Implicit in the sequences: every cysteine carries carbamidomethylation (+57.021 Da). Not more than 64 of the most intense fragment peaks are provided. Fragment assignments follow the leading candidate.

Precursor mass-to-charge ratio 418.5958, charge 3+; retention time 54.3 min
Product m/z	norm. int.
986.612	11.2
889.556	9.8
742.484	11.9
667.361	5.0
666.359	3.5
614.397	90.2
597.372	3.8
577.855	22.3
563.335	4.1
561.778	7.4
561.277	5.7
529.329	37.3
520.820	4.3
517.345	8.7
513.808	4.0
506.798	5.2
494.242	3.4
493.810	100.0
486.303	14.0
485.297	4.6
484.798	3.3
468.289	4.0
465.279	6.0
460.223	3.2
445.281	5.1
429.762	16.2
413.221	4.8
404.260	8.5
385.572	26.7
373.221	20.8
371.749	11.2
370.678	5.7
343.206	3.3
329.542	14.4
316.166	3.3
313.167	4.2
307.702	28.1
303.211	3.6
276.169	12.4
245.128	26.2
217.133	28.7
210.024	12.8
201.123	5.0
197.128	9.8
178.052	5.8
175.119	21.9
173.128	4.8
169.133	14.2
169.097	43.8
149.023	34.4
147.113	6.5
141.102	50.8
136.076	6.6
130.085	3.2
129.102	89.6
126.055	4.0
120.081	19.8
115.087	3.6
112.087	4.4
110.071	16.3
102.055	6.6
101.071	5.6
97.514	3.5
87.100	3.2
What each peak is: 147.11 -> y1+ +K | 303.21 -> y2+ +R | 404.26 -> y3+ +T | 517.35 -> y4+ +I | 614.40 -> y5+ +P | 307.70 -> y5++ | 742.48 -> y6+ +K | 371.75 -> y6++ | 889.56 -> y7+ +F | 445.28 -> y7++ | 986.61 -> y8+ +P | 493.81 -> y8++ | 329.54 -> y8+++ | 529.33 -> y9++ +A | 577.86 -> y10++ +P | 385.57 -> y10+++ | 197.13 -> b2+ +VP | 129.10 -> y1-H2O+ | 130.09 -> y1-NH3+ | 597.37 -> y5-NH3+ | 485.30 -> y8-NH3++ | 520.82 -> y9-NH3++ | 169.13 -> a2+ | 141.10 -> int. PA-CO | 169.10 -> int. PA | 217.13 -> int. PF-CO | 245.13 -> int. PF | 276.17 -> int. FK | 316.17 -> int. APF | 373.22 -> int. PFK | 413.22 -> int. PAPF | 468.29 -> int. PITR | 486.30 -> int. FKPI | 112.09 -> imm R-NH3 | 120.08 -> imm F
Ranked matches:
1. VPAPFKPITRK, probability 99%
Molecular formula: C60H100N16O13
Monoisotopic mass: 1252.7656 Da
Share of listed intensity explained: 78%
Residues whose order the peaks leave open: none

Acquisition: Species listed for the study: Homo sapiens and Mus musculus. Proteins were cut into peptides with trypsin. Acquisition instrument: Q Exactive.